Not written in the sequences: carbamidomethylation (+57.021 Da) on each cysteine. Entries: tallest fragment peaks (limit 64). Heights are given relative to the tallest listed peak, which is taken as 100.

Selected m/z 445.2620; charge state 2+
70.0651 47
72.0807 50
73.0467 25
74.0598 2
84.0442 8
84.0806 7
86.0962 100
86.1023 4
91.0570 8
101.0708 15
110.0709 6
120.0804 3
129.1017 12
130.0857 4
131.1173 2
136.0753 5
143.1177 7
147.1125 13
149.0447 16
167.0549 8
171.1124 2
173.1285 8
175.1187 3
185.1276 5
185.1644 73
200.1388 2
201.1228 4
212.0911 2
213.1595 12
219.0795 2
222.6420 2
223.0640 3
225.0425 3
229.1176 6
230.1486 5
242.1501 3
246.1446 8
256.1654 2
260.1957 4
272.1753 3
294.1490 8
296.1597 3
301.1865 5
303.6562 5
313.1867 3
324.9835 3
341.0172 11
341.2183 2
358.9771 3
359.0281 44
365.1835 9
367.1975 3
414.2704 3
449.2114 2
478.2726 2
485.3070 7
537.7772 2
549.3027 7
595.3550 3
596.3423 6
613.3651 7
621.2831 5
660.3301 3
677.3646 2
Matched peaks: 147.11: y1+ +K, 294.15: y2+ +M(ox), 365.18: y3+ +A, 478.27: y4+ +L, 549.30: y5+ +A, 677.36: y6+ +Q, 213.16: b2+ +VI, 341.22: b3+ +Q, 129.10: y1-H2O+, 130.09: y1-NH3+, 230.15: y2-CH4SO+, 301.19: y3-CH4SO+, 414.27: y4-CH4SO+, 485.31: y5-CH4SO+, 613.37: y6-CH4SO+, 660.33: y6-NH3+, 185.16: a2+, 185.13: internal AL, 219.08: internal AM(ox), 242.15: internal IQ, 256.17: internal ALA, 313.19: internal IQA, 72.08: Imm-V, 84.04: Imm-Q-NH3, 84.08: Imm-K-NH3, 86.10: Imm-L/I, 101.07: Imm-Q
Rank 1: VIQALAM(ox)K (prob. 99%)
PTMs: oxidation on M7; Chemical formula: C39H72N10O11S; Calculated mass: 888.5103 Da; Matched intensity: 58%; Bonds covered: 6 of 7; Neutral mass: 888.509 Da; Order not fixed by the main ion series: V1-I2

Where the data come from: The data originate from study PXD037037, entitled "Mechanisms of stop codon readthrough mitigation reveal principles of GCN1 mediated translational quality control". Organisms in this study: Caenorhabditis elegans and Homo sapiens. Peptides were generated by digestion with trypsin. Spectra were recorded on Q Exactive HF using HCD fragmentation.